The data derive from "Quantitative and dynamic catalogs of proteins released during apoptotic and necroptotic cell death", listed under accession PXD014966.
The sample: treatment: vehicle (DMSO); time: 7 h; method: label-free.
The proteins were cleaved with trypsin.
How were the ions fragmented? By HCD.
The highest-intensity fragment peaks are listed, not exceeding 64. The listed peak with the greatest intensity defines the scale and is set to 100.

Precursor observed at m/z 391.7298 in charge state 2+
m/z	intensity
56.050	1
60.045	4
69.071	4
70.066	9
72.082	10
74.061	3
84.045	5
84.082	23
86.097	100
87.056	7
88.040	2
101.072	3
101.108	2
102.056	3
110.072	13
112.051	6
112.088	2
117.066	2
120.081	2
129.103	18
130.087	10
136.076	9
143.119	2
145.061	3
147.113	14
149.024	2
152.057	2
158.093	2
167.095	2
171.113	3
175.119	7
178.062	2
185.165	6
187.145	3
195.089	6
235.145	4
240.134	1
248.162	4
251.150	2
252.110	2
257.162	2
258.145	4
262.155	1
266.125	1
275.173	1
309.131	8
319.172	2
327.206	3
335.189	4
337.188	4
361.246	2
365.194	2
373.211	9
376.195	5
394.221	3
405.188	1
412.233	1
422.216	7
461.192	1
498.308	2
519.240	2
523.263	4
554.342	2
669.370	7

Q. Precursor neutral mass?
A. First m/z − 1.00728, then × 2: 781.445 Da.

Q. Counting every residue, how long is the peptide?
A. 7 residues long.

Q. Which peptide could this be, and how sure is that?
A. IGNHITK
Estimated probability: 0.99

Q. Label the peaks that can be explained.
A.
74.061: T immonium
84.082: K-17 immonium
86.097: L/I immonium
87.056: N immonium
101.108: K immonium
110.072: H immonium
129.103: y1-18
130.087: y1-17
143.119: a2
147.113: y1
171.113: b2
248.162: y2
251.150: int. HI
252.110: int. NH
257.162: a3
309.131: int. GNH
335.189: y6^2+
361.246: y3
365.194: int. NHI
394.221: a4
405.188: b4-17
422.216: b4
498.308: y4
669.370: y6

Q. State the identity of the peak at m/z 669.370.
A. That's y6 at m/z 669.370, in other words the last 6 residues (GNHITK), charge 1+.